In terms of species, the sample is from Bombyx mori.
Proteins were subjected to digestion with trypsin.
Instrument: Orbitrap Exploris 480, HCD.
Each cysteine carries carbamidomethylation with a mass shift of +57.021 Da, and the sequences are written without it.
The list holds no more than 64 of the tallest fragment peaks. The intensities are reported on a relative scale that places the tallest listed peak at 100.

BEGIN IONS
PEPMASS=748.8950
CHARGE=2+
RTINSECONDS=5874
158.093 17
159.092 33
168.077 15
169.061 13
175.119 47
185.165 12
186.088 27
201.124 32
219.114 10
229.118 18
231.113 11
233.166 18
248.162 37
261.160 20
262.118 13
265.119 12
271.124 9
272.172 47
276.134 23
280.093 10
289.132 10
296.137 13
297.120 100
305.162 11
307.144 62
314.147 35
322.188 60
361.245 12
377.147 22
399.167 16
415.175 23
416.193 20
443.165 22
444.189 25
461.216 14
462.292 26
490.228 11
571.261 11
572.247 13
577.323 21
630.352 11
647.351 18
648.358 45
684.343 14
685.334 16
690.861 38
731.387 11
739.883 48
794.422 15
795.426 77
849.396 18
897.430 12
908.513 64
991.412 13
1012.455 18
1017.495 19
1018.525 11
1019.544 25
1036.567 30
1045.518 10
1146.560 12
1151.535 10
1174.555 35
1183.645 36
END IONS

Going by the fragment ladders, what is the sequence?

Precursor record: m/z 748.8950 | charge 2+ | neutral mass 1495.775 Da.

y ladder from the C-terminus, baseline water + proton = 19.018:
y2 248.162: +229.144 = perhaps K + T (order unknown)
y3 361.245: +113.083 = L/I
y4 462.292: +101.047 = T
y5 577.323: +115.031 = D
y6 648.358: +71.035 = A
y7 795.426: +147.068 = F
y8 908.513: +113.087 = L/I
y9 1036.567: +128.054 = Q
y10 1183.645: +147.078 = F
Delta mass, final y ion to intact peptide (MH+): 313.14 = a gap, not read here

The b ions, taken from the N-terminus, build up from a proton (1.007):
b2 186.088: +185.081 = perhaps A + N, or G + Q (order unknown)
b3 314.147: +128.059 = Q
b4 461.216: +147.069 = F

Result: [gap 185.081]QFQLFADTL[gap 229.144], incomplete where a mass is shown. Read L as L or I.

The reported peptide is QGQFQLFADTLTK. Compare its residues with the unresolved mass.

- QG: calculated 185.080, observed 185.081
- TK: calculated 229.143, observed 229.144
Total: 1495.767 Da calculated, 1495.775 Da from the precursor.

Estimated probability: 0.99
Ion assignments: b3-NH3+ 297.120; y7+ 795.426; y8+ 908.513; prec-H2O++ 739.883; y6+ 648.358; y2+ 248.162; y10+ 1183.645; b3+ 314.147; y9+ 1036.567; b2+ 186.088; y4+ 462.292; b4-NH3+ 444.189; y9-NH3+ 1019.544; internal QF 276.134; y5+ 577.323; internal LF 261.160; y11-H2O++ 647.351; internal LF-CO 233.166; a2+ 158.093; b6-NH3+ 685.334; b2-H2O+ 168.077; b6-H2O+ 684.343; b4+ 461.216; b3-H2O+ 296.137; b2-NH3+ 169.061; b5-NH3+ 572.247; y3+ 361.245; y6-H2O+ 630.352; b5-H2O+ 571.261; internal FA 219.114